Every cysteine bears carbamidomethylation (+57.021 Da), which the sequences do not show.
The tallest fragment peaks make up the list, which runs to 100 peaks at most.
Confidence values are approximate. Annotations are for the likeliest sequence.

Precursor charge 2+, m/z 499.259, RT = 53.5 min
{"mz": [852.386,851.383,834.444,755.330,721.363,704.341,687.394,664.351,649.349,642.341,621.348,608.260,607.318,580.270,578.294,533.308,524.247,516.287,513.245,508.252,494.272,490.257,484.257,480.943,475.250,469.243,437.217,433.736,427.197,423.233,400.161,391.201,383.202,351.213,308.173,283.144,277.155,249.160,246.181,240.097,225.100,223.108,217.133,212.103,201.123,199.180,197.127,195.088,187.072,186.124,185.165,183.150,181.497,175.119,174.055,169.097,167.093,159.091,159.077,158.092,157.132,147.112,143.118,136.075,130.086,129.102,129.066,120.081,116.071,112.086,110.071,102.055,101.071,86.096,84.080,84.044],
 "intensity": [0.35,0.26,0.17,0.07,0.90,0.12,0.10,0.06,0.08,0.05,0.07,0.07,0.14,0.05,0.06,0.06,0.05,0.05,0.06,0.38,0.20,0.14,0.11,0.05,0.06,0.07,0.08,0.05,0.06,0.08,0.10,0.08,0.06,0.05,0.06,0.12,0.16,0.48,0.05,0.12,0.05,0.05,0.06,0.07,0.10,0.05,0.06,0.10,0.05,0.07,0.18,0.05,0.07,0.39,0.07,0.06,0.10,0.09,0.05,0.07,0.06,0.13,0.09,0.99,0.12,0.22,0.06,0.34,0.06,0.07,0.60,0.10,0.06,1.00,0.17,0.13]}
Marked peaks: 86.096 = imm(L/I), 136.075 = imm(Y), 721.363 = y6, 249.160 = a2, 175.119 = y1, 508.252 = y4, 120.081 = imm(F), 834.444 = y7, 277.155 = b2, 490.257 = b4, 607.318 = y5, 704.341 = y6-NH3, 391.201 = b3, 437.217 = y3, 112.086 = imm(R-NH3), 158.092 = y1-NH3
Candidate: YLNVAFDR (very strong)
Elemental formula: C46H68N12O13; Calculated monoisotopic mass: 996.5029 Da; Bond coverage: 6 of 7; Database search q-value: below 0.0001; From protein: Transcription factor s-ii (Tfiis), central domain-containing protein (TGME49_224660, S8GEU8); Location: 1298-1305; Protein's organism: Toxoplasma gondii; Residues the ladder does not order: F6-D7

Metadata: The sample was sourced from Toxoplasma gondii ME49. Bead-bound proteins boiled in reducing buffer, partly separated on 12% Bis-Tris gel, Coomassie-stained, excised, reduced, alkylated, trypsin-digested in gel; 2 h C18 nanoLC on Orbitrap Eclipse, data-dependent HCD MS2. Experimental condition: strain: ME49; extract: in-gel tryptic digest. Protein digestion was performed with trypsin. Spectra were acquired on Orbitrap Eclipse.